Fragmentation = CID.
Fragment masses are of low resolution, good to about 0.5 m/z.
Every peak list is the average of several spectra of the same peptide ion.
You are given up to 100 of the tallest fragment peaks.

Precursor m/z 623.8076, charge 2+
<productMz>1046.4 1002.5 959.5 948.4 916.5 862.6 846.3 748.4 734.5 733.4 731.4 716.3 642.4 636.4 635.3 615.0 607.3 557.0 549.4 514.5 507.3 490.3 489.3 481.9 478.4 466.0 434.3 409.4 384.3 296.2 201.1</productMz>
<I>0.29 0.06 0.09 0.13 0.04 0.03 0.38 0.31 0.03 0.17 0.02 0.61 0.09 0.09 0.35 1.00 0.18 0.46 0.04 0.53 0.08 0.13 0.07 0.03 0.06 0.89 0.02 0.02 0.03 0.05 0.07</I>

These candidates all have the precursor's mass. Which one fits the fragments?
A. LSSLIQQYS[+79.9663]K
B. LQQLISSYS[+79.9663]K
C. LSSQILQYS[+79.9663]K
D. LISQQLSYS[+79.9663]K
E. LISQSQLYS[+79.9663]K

Answer: A

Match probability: 0.99
Assigned peaks: 733.4: y5 | 846.3: y6 | 959.5: y7 | 1046.4: y8 | 201.1: b2 | 514.5: b5 | 642.4: b6 | 296.2: y2-18 | 507.3: y4-98 | 635.3: y5-98 | 716.3: y5-17 | 748.4: y6-98 | 948.4: y8-98 | 916.5: b8-17 | 1002.5: b9-98 | 615.0: precursor-18^2 | 636.4: y5-98+i | 734.5: y5+i